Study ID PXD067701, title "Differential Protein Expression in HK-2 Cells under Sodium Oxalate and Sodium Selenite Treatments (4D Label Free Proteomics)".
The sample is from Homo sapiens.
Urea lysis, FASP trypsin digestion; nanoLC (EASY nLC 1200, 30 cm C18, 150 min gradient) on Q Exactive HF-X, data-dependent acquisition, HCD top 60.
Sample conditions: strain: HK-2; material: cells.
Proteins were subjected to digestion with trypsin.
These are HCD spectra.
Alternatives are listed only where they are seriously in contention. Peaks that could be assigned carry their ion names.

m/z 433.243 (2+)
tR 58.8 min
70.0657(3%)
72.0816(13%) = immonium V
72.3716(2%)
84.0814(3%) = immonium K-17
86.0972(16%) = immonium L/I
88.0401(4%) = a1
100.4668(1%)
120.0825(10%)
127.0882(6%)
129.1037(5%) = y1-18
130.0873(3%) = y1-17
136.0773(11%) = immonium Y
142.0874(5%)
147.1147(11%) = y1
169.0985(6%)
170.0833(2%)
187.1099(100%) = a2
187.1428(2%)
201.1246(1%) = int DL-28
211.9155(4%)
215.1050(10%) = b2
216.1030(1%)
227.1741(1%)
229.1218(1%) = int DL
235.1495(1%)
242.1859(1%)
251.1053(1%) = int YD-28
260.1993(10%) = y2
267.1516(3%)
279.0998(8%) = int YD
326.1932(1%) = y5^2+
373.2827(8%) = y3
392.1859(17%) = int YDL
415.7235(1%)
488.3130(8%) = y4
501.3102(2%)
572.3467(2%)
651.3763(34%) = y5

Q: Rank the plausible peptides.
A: DVYDLLK [high]

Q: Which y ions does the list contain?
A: y1, y2, y3, y4 and y5.